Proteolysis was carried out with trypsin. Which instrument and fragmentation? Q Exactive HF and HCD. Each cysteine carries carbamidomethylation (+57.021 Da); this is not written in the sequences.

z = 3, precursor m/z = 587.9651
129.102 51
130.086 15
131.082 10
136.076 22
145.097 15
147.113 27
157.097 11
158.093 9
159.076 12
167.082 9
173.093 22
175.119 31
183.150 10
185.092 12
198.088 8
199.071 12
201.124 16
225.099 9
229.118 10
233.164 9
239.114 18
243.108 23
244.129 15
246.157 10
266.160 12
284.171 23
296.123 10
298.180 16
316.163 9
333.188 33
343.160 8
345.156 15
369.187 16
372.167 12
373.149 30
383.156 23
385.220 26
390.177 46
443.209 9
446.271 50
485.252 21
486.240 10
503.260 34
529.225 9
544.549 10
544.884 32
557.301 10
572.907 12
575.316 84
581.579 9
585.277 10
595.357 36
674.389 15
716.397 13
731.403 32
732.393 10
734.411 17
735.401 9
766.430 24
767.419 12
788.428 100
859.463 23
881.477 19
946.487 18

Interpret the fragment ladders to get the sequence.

The neutral mass of the precursor (m/z 587.9651, 3+) is 1760.873 Da.

y ladder as read from the C-terminus, with water plus a proton (19.018) as the base:
y1 175.119: +156.101 = R
y2 246.157: +71.038 = A
y3 333.188: +87.031 = S
y4 446.271: +113.083 = L/I
y5 575.316: +129.045 = E
y6 674.389: +99.073 = V
y7 731.403: +57.014 = G
y8 788.428: +57.025 = G
y9 859.463: +71.035 = A
y10 946.487: +87.024 = S
The gap from the last y ion to the whole peptide (MH+) is 815.39, which corresponds to a gap that this step does not resolve

b series, read from the N-terminus, beginning at a proton (1.007):
b2 243.108: +242.101 = a gap that may be N + Q (this step gives no order)
b3 390.177: +147.069 = F
b4 503.260: +113.083 = L/I

Between the cleavages of b 503.260 and y 946.487, by the precursor mass: 313.14 = a gap that this step does not resolve

Partial sequence: (242.101 Da)FL(313.14 Da)SAGGVELSAR. Leu and Ile weigh the same, so both are written L.

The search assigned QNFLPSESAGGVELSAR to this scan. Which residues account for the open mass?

242.101: QN, 242.102 by calculation
313.14: PSE, 313.127 by calculation
Peptide mass: 1760.869 Da (calculated).

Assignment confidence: confident, 99%
Annotated peaks: y8 788.428, y5 575.316, int. GV-28 129.102, y4 446.271, b3 390.177, b4 503.260, y3 333.188, y7 731.403, y1 175.119, b3-17 373.149, b2 243.108, y9 859.463, b4-18 485.252, y10 946.487, int. LS 201.124, y6 674.389, int. PS 185.092, int. SA 159.076, b3-18 372.167, int. GV 157.097, y5-18 557.301, int. SA-28 131.082, y2 246.157, int. VE 229.118, b4-17 486.240, y1-17 158.093, int. PS-18 167.082, y3-17 316.163, b2-18 225.099, int. PSESAG 529.225, int. GGVE 343.160
Another precursor seems to contribute: KLEYVTFIGNPITHK [z=3] - y1 147.113, y2 284.171, y3 385.220, y5 595.357, b6 734.411, b7 881.477